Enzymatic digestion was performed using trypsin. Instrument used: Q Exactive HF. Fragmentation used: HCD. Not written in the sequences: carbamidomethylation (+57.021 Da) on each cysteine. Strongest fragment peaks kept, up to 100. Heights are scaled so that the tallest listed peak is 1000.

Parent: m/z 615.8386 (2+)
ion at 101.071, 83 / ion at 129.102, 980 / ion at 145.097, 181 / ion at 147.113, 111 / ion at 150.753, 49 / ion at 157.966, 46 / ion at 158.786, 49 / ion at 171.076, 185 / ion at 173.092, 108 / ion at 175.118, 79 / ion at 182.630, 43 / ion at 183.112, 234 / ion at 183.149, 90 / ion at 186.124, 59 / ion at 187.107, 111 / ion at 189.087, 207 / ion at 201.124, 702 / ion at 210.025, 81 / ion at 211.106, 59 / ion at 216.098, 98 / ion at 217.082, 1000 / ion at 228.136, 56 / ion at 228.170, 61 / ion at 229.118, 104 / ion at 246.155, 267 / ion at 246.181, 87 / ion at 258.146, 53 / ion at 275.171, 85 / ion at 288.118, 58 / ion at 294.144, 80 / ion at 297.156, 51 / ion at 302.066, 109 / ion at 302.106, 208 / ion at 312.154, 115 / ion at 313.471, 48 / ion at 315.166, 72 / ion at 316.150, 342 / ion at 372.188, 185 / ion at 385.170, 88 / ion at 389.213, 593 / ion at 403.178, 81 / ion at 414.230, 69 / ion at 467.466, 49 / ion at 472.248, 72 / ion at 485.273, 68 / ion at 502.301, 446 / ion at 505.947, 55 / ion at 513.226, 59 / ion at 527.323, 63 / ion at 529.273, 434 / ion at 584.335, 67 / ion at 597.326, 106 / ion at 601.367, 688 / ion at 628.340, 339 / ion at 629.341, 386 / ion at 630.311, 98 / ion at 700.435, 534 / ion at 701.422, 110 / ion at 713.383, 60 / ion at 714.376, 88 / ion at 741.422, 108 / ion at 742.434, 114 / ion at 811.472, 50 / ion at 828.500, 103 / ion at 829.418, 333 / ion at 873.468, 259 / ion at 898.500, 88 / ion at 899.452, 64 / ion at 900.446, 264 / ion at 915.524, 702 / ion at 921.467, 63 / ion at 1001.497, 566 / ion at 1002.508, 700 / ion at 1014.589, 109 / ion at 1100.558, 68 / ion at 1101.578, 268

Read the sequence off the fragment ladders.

The neutral mass of the precursor (m/z 615.8386, 2+) is 1229.663 Da.

In the y series, reading runs from the C-terminus and begins at water plus a proton (19.018):
y1 147.113: +128.095 = K
y2 275.171: +128.058 = Q
y3 389.213: +114.042 = N
y4 502.301: +113.088 = L/I
y5 601.367: +99.066 = V
y6 700.435: +99.068 = V
y7 828.500: +128.065 = Q
y8 915.524: +87.024 = S
y9 1014.589: +99.065 = V
Subtract the last y ion from the whole peptide (MH+): 216.08 = a gap, perhaps D + T, or E + S

We read the b series from the N-terminus, starting from a proton (1.007):
b2 217.082: +216.075 = a gap, perhaps D + T, or E + S
b3 316.150: +99.068 = V
b4 403.178: +87.028 = S
b6 630.311: +227.133 = a gap, perhaps A + R, or L/I + N, or Q + V

Sequence with mass gaps: [216.075 Da]VSQVVLNQK. L is written for L/I.

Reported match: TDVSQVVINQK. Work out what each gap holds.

- TD: calculated 216.075, observed 216.075
The whole peptide comes to 1229.662 Da, against 1229.663 measured.

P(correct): 0.99
What each peak is:
147.113: y1
275.171: y2
389.213: y3
502.301: y4
601.367: y5
700.435: y6
828.500: y7
915.524: y8
1014.589: y9
217.082: b2
316.150: b3
403.178: b4
630.311: b6
129.102: y1-18
258.146: y2-17
372.188: y3-17
485.273: y4-17
584.335: y5-17
811.472: y7-17
898.500: y8-17
385.170: b4-18
513.226: b5-18
189.087: a2
297.156: internal VSQ-18
315.166: internal VSQ
101.071: imm Q
Probably mixed in: KVEMIVGPEAR, 2+, precursor 614.84. Ions: y1 175.118, b2 228.170, y2 246.155, y4 472.248, y5 529.273, y6 628.340, y7 741.422